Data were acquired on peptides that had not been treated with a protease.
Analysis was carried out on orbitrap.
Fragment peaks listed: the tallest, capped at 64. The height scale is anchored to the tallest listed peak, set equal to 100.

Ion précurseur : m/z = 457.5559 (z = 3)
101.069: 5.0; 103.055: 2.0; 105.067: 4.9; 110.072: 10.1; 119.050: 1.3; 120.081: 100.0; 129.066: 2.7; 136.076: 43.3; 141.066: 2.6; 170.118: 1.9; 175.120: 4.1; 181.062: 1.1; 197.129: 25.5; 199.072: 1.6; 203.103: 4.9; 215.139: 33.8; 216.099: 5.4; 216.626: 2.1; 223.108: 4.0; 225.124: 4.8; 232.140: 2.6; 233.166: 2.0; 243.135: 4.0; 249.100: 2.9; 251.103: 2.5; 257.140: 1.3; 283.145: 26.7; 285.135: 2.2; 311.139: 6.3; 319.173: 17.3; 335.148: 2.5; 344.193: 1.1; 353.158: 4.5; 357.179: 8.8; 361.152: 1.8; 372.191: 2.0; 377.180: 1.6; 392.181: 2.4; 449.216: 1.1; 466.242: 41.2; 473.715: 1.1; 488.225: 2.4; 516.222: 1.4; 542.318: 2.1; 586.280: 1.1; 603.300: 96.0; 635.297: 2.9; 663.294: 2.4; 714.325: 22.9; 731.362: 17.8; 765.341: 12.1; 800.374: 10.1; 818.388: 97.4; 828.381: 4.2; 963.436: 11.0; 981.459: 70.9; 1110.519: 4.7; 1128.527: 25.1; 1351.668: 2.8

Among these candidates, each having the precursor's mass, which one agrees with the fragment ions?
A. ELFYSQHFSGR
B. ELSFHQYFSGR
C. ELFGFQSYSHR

Pick A, ELFYSQHFSGR.

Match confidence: 99%
Fragment annotation: imm F = 120.081 | y7 = 818.388 | y5 = 603.300 | y8 = 981.459 | imm Y = 136.076 | y4 = 466.242 | a2 = 215.139 | int. FY-CO = 283.145 | y9 = 1128.527 | y6 = 731.362 | y3 = 319.173 | y8-H2O = 963.436 | imm H = 110.072 | y7-H2O = 800.374 | y6-H2O++ = 357.179 | int. FY = 311.139 | int. SQ = 216.099 | b2-H2O = 225.124 | y9-H2O = 1110.519 | int. SQH = 353.158 | y1 = 175.120 | int. YS-CO = 223.108 | b2 = 243.135 | y2 = 232.140 | int. SQH-H2O = 335.148 | int. YS = 251.103 | int. HF = 285.135 | b3-H2O = 372.191 | int. YSQH = 516.222 | int. HF-CO = 257.140 | y5-NH3 = 586.280 | y4-NH3 = 449.216